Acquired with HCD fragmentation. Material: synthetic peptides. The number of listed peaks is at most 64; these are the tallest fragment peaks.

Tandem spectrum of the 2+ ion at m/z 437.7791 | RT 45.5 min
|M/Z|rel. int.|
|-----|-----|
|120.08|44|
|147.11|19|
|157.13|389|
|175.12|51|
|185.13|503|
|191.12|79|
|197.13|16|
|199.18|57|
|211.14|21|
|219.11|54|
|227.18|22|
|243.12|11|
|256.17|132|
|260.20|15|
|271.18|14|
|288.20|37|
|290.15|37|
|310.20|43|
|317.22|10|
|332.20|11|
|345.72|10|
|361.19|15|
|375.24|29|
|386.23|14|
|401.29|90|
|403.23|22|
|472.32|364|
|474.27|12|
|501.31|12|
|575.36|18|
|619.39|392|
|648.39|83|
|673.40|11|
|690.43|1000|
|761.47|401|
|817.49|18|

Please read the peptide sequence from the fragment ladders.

In neutral form, the 2+ precursor at m/z 437.7791 has a mass of 873.544 Da.

The y ions, taken from the C-terminus, build up from water plus a proton (19.018):
y1 175.12: +156.10 = R
y2 288.20: +113.08 = L/I
y3 401.29: +113.09 = L/I
y4 472.32: +71.03 = A
y5 619.39: +147.07 = F
y6 690.43: +71.04 = A
y7 761.47: +71.04 = A
What remains between the final y ion and the whole peptide (MH+)? 113.08 = L/I

b ions read from the N-terminal end; the starting point is a proton (1.007):
b2 185.13: +184.12 = possibly A + L/I
b3 256.17: +71.04 = A
b4 403.23: +147.06 = F
b5 474.27: +71.04 = A
MH+ - H2O - last b ion: 382.27 = residues left unassigned

Record: peptide LAAFALLR, matched; mass 873.544 Da, calculated. The mass differences alone cannot distinguish L from I.

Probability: 0.99
Assignments: 120.08 [imm. F], 157.13 [a2], 175.12 [y1], 185.13 [b2], 191.12 [int AF-CO], 199.18 [int LL-CO], 219.11 [int AF], 227.18 [int LL], 256.17 [b3], 271.18 [y2-NH3], 288.20 [y2], 290.15 [int AAF], 310.20 [y5 2+], 332.20 [int FAL], 345.72 [y6 2+], 361.19 [int AAFA], 375.24 [a4], 401.29 [y3], 403.23 [b4], 472.32 [y4], 474.27 [b5], 619.39 [y5], 673.40 [y6-NH3], 690.43 [y6], 761.47 [y7]